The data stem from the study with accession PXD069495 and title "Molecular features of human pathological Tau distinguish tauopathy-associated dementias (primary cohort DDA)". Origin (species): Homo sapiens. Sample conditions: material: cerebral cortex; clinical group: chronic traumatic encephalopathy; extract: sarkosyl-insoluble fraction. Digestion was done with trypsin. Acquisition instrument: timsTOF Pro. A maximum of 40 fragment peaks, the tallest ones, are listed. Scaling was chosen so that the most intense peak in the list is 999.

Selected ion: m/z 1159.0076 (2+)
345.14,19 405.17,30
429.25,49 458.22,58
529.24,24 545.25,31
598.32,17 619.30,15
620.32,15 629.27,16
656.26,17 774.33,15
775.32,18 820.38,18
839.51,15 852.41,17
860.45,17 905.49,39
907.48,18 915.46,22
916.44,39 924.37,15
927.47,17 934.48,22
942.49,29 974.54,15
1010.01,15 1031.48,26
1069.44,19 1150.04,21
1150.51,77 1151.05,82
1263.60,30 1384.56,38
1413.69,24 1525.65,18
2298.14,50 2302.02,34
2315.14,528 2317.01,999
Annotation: {"405.17": "y3", "1069.44": "y9", "1384.56": "y12", "345.14": "b3", "458.22": "b4", "545.25": "b5", "820.38": "b7", "915.46": "b8-H2O", "916.44": "b8-NH3", "1150.51": "precursor-NH3++", "2317.01": "precursor"}
Sequence: NTEISFQLGEEFDETTADDR (90%)
Modifications: none | Bond coverage: 7 of 19 | Source protein: Fatty acid-binding protein, brain (FABP7, O15540) | Organism: Homo sapiens | Observed mass: 2316.001 Da